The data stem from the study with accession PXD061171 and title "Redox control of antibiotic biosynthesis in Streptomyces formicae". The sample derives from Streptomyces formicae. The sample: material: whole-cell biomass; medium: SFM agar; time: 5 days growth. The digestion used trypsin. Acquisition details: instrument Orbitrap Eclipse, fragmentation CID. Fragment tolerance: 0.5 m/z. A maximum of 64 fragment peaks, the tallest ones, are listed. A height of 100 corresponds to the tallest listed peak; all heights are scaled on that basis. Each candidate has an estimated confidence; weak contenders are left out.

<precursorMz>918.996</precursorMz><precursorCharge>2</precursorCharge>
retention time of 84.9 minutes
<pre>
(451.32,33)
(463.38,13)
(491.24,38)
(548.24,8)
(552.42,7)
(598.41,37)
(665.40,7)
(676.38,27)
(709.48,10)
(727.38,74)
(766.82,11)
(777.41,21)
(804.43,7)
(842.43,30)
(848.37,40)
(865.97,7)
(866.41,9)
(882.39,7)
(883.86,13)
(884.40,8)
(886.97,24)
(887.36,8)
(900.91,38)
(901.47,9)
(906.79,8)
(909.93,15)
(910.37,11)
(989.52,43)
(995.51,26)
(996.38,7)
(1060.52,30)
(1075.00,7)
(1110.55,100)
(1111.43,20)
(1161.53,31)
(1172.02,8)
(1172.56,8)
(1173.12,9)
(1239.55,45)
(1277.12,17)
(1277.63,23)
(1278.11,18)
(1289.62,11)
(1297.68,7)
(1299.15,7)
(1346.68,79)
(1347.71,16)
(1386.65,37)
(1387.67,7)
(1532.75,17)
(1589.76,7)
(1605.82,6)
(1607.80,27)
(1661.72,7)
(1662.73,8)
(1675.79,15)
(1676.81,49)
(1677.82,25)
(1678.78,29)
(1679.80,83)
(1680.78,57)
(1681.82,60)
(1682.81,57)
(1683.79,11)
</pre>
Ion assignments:
- y(1), 451.32
- y(2), 598.41
- y(3), 727.38
- y(4), 842.43
- y(5), 989.52
- y(6), 1060.52
- y(7), 1161.53
- y(8), 1289.62
- y(9), 1346.68
- b(1), 491.24
- b(2), 548.24
- b(3), 676.38
- b(4), 777.41
- b(5), 848.37
- b(6), 995.51
- b(7), 1110.55
- b(8), 1239.55
- b(9), 1386.65
- y(3)-H2O, 709.48
- a(1), 463.38
- p-H2O^2, 909.93
- b(6) isotope, 996.38
- b(7) isotope, 1111.43
- y(9) isotope, 1347.71
- b(9) isotope, 1387.67
Plausible peptides:
* (tmtpro)-WGQTAFDEFK(tmtpro)	99%
Molecular formula: C74[13C]14H127N15[15N]4O23
Theoretical neutral mass: 1835.9703 Da
Explained intensity: 52%
Backbone bonds with an ion: 9 of 9
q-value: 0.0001
Residues the ladder does not order: none